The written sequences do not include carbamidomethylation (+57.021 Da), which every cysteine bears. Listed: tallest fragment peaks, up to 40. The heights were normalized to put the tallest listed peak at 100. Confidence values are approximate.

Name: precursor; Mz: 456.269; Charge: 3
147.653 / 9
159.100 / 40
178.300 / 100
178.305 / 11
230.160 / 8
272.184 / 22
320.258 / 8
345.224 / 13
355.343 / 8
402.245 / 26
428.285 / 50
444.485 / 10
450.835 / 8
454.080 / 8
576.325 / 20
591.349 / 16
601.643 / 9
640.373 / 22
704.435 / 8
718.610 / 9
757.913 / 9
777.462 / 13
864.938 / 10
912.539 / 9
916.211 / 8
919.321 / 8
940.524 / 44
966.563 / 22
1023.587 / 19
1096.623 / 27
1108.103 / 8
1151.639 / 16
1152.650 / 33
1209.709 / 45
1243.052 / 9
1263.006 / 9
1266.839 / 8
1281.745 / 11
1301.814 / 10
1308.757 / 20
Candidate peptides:
#1 AKQGYVIYRIR 0.99
Mods: none
Elemental formula: C63H103N19O15
Matched intensity: 59%
Backbone bonds with an ion: 9 of 10
Organism: Homo sapiens
Neutral mass: 1365.785 Da
Matched peaks:
m/z 428.285: z3
m/z 1209.709: c10
m/z 940.524: c8
m/z 159.100: z1
m/z 1152.650: z9+H
m/z 1096.623: c9
m/z 402.245: c4
m/z 966.563: z7
m/z 640.373: z10++
m/z 272.184: z2
m/z 576.325: z9++
m/z 1023.587: z8
m/z 1151.639: z9
m/z 591.349: z4
m/z 777.462: c7
m/z 345.224: c3
m/z 704.435: z5

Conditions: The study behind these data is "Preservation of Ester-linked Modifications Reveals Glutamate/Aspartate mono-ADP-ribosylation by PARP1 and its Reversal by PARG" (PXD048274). The sample was prepared from Homo sapiens. The study develops sample preparation that preserves labile ester-linked modifications to detect aspartate/glutamate mono-ADP-ribosylation by PARP1 and its removal by PARG. These runs are mono-ADP-ribose peptide enrichments (AbD43647 antibody) from H2O2-treated HPF1 knockout U2OS cells, prepared as whole cell lysate or nuclear soluble fraction and acquired with HCD- or ETD-based methods. Sample conditions: strain: U2OS; material: cells; genotype: HPF1 knockout; treatment: hydrogen peroxide; dose: 2 mM; time: 10 min; extract: nuclear soluble fraction, mono-ADP-ribose peptide enrichment. Digestion of the proteins employed trypsin. These are ETD spectra acquired on Orbitrap Fusion Lumos.